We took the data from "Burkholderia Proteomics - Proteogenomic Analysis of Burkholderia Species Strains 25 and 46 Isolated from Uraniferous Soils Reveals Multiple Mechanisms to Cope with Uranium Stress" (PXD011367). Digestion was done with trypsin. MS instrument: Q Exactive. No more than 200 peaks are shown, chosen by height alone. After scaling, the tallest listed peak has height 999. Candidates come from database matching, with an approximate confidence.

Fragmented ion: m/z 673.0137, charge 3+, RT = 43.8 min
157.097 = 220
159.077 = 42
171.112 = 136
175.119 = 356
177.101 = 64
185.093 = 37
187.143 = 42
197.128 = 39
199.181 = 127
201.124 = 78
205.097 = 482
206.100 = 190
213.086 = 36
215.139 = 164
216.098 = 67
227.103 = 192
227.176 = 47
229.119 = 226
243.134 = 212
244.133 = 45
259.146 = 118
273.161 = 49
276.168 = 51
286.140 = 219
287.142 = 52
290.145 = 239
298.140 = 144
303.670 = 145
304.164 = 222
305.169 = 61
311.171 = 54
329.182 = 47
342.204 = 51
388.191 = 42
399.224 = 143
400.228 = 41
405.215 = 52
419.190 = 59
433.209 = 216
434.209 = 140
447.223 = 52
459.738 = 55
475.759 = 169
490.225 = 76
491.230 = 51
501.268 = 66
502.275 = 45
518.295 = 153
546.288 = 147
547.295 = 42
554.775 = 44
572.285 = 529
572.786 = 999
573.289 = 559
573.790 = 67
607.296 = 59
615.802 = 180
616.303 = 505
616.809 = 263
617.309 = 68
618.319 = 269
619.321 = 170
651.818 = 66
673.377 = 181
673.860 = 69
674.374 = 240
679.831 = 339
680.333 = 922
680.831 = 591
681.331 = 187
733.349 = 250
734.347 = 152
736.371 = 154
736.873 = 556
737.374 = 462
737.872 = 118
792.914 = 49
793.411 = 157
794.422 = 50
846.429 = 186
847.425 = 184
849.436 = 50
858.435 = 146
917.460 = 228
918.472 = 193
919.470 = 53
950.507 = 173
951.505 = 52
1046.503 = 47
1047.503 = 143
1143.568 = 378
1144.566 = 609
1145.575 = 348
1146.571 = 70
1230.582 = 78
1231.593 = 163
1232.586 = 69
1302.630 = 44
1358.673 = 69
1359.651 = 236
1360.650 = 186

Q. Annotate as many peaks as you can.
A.
m/z 175.119: y1 +R
m/z 290.145: y2 +D
m/z 419.190: y3 +E
m/z 490.225: y4 +A
m/z 618.319: y5 +K
m/z 733.349: y6 +D
m/z 846.429: y7 +I
m/z 917.460: y8 +A
m/z 1046.503: y9 +E
m/z 1143.568: y10 +P
m/z 572.285: y10²⁺
m/z 1230.582: y11 +S
m/z 615.802: y11²⁺
m/z 679.831: y13²⁺ +GA
m/z 736.371: y14²⁺ +I
m/z 792.914: y15²⁺ +L
m/z 205.097: b2 +FG
m/z 304.164: b3 +V
m/z 433.209: b4 +E
m/z 546.288: b5 +L
m/z 607.296: y11-NH3²⁺
m/z 177.101: a2
m/z 276.168: a3
m/z 405.215: a4
m/z 518.295: a5
m/z 216.098: internal-GAS
m/z 286.140: internal-GVE
m/z 298.140: internal-PEA
m/z 311.171: internal-KAE-H2O
m/z 329.182: internal-KAE
m/z 342.204: internal-VEL
m/z 399.224: internal-GVEL
m/z 287.142: internal-GVE+i
m/z 305.169: b3+i
m/z 400.228: internal-GVEL+i
m/z 491.230: y4+i
m/z 547.295: b5+i
m/z 619.321: y5+i
m/z 734.347: y6+i
m/z 847.425: y7+i
m/z 918.472: y8+i
m/z 919.470: y8+2i

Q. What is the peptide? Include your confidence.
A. FGVELIGASPEAIDKAEDR, confident, 99%

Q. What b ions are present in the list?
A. b2, b3, b4 and b5.

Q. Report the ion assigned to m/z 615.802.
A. You are looking at y11²⁺ at m/z 615.802, which corresponds to the last 11 residues (SPEAIDKAEDR), charge 2+.

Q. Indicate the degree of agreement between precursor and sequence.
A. The m/z calculates to 673.0127, so the error is +1.4 ppm.

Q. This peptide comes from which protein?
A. Carbamoyl phosphate synthase large chain (carB, A0AA89CJY6, Burkholderia cepacia), residues 111 to 129 (other genes whose proteins hold it: 1).